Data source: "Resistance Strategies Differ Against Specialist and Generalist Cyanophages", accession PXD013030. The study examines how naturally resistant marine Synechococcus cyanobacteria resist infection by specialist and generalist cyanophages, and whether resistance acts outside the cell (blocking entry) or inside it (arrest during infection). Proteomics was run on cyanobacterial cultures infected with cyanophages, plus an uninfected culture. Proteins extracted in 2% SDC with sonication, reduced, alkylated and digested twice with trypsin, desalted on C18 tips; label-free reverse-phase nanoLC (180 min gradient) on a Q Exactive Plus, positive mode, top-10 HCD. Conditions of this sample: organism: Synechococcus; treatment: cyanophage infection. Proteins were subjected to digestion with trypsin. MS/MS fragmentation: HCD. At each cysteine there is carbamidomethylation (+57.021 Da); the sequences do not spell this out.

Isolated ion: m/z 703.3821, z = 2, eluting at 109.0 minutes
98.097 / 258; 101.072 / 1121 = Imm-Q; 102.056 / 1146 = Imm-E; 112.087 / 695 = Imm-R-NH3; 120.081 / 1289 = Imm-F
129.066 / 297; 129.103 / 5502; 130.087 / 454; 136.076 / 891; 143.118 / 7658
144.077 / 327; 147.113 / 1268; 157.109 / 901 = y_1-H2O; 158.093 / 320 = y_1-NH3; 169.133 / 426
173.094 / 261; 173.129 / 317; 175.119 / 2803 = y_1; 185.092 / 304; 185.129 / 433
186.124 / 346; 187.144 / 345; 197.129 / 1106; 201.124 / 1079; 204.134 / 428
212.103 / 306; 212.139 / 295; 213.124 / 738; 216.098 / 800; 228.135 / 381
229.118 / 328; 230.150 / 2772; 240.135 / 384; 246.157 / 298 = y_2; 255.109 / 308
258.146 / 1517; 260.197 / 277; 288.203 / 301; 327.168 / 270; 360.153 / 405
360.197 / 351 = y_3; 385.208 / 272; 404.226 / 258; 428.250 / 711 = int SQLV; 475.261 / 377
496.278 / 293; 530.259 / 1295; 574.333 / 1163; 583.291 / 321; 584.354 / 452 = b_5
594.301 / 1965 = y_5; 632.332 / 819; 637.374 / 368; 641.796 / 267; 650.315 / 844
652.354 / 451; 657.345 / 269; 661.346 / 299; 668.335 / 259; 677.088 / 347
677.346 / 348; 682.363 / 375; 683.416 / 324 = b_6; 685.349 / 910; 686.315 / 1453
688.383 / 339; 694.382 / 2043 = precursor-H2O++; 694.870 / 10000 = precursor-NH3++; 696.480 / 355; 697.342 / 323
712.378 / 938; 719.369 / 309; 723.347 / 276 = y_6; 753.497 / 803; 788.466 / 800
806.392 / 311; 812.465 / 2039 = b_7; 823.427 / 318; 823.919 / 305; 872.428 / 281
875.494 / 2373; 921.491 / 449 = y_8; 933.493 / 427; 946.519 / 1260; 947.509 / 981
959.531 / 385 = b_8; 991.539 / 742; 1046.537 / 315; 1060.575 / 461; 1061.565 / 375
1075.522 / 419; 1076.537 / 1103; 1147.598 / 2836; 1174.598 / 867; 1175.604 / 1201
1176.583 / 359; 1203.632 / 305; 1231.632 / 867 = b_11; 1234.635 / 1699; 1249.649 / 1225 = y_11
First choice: RSQLVVEFSNAR (secure)
Modified residues: none; Chemical formula: C60H100N20O19; Cleavages seen: 9 of 11; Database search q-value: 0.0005; Neutral mass: 1404.750 Da; Stretches of unproven order: S2-L4